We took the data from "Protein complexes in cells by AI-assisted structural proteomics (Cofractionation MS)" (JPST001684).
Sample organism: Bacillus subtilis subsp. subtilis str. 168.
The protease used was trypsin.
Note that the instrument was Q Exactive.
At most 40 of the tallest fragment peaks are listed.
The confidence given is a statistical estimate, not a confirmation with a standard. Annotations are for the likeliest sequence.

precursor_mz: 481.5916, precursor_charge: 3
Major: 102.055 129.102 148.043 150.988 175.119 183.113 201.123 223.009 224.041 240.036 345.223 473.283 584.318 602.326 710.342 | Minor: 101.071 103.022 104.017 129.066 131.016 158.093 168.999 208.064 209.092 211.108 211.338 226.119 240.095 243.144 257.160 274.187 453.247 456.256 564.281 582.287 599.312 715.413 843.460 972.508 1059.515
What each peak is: 473.283: y4, 602.326: y5, 175.119: y1, 201.123: a2, 102.055: a1, 345.223: y3, 710.342: b6-H2O, 584.318: y5-H2O, 972.508: y8, 599.312: y10-NH3^2, 456.256: y4-NH3, 715.413: y6, 274.187: y2, 582.287: b5-H2O, 211.108: b2-H2O, 843.460: y7, 101.071: imm Q, 158.093: y1-NH3, 257.160: y2-NH3, 453.247: b4-H2O
Suggested sequence: EVNKEQIEQAVR - 0.99
Modifications: none
Precursor error: +0.3 ppm
Intensity explained: 39%
Bond coverage: 8 of 11
Species: Bacillus subtilis
Measured neutral mass: 1441.753 Da